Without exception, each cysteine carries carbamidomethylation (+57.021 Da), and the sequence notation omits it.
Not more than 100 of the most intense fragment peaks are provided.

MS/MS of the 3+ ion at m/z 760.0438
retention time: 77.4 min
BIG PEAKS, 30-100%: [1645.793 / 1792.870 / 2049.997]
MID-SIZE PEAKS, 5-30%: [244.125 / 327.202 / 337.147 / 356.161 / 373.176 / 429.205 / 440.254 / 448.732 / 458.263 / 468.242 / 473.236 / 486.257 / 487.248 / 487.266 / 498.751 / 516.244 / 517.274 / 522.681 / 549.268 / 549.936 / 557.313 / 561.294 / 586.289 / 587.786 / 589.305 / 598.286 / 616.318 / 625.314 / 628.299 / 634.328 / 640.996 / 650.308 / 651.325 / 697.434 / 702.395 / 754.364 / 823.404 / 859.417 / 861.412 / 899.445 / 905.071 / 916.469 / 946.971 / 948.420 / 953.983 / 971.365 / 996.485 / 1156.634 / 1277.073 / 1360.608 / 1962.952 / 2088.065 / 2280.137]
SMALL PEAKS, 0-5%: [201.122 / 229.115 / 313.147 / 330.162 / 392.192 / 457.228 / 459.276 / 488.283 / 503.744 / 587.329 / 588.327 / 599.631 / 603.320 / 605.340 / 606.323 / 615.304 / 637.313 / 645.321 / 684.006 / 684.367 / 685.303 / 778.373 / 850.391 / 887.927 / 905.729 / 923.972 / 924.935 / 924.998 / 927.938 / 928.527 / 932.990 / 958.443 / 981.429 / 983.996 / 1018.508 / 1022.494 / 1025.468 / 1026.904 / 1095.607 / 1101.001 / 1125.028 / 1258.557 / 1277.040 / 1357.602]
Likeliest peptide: EVSGLFPFEYIHVAGDEVNR
Est. probability: 0.90
Mods: none; Chemical formula: C104H152N26O32; Calculated mass: 2277.1066 Da; Share of listed intensity explained: 47%; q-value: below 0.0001; Protein: beta-N-acetylhexosaminidase (SAMN05444388_102368, A0A1M5J3F4); Protein's organism: Flavobacterium johnsoniae; Residues the ladder does not order: E1-V2, P7-I11, V13-D16, E17-R20
Assignments:
- 2049.997: y18
- 1645.793: y14
- 1792.870: y15
- 823.404: y14++
- 1962.952: y17
- 468.242: b5-H2O
- 517.274: y4
- 996.485: y9
- 628.299: y11-NH3++
- 498.751: y9++
- 458.263: a5
- 859.417: y8
- 486.257: b5
- 754.364: precursor-NH3+++
- 373.176: b4
- 887.927: y15-H2O++
- 229.115: b2
- 684.006: y18+++
- 201.122: a2
- 615.304: b6-H2O
Probably co-isolated: VAGVTESSFQLIDNINVGGQVK, 3+, precursor 759.07. Ions: b4 327.202, y5 488.283, y9 928.527, y11 1156.634

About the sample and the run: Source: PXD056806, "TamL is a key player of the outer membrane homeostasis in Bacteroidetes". The sample originates from Flavobacterium johnsoniae. Conditions of this sample: medium: CYE medium. Digested with trypsin. Mass spectrometer: timsTOF Pro.